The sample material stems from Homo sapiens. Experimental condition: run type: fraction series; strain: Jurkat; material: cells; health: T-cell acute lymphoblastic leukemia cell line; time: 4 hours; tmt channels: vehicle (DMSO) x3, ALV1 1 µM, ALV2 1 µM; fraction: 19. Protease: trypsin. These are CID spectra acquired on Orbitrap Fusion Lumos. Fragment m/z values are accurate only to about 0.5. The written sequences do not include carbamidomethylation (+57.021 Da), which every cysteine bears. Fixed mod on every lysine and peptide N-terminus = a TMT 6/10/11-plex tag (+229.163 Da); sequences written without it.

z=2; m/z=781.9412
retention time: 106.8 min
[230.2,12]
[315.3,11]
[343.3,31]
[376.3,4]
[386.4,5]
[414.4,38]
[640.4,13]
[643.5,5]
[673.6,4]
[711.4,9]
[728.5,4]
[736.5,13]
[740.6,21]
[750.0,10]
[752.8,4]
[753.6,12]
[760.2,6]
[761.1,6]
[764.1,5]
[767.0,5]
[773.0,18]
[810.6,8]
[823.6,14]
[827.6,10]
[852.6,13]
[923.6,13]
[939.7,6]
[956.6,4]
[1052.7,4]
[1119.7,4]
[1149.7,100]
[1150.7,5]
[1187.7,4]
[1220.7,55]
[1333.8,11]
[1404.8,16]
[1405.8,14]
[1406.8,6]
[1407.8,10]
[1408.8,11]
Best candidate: LAPEIVSASQYR (99%)
PTMs: only the fixed ones | Error: +0.7 ppm | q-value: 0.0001 | Protein: Inactive tyrosine-protein kinase PRAG1 (PRAG1, Q86YV5) | Precursor neutral mass: 1561.868 Da | Order not shown by the fragments: A8-R12
Labelled peaks:
[230.2,12] (none)
[315.3,11] (a1)
[343.3,31] (b1)
[376.3,4] (none)
[386.4,5] (a2)
[414.4,38] (b2)
[640.4,13] (b4)
[643.5,5] (none)
[673.6,4] (none)
[711.4,9] (y6)
[728.5,4] (none)
[736.5,13] (none)
[740.6,21] (none)
[750.0,10] (none)
[752.8,4] (none)
[753.6,12] (b5)
[760.2,6] (none)
[761.1,6] (none)
[764.1,5] (none)
[767.0,5] (none)
[773.0,18] (p-H2O^2)
[810.6,8] (y7)
[823.6,14] (none)
[827.6,10] (none)
[852.6,13] (b6)
[923.6,13] (y8)
[939.7,6] (b7)
[956.6,4] (none)
[1052.7,4] (y9)
[1119.7,4] (none)
[1149.7,100] (y10)
[1150.7,5] (y10 M+1)
[1187.7,4] (none)
[1220.7,55] (y11)
[1333.8,11] (none)
[1404.8,16] (none)
[1405.8,14] (none)
[1406.8,6] (none)
[1407.8,10] (none)
[1408.8,11] (none)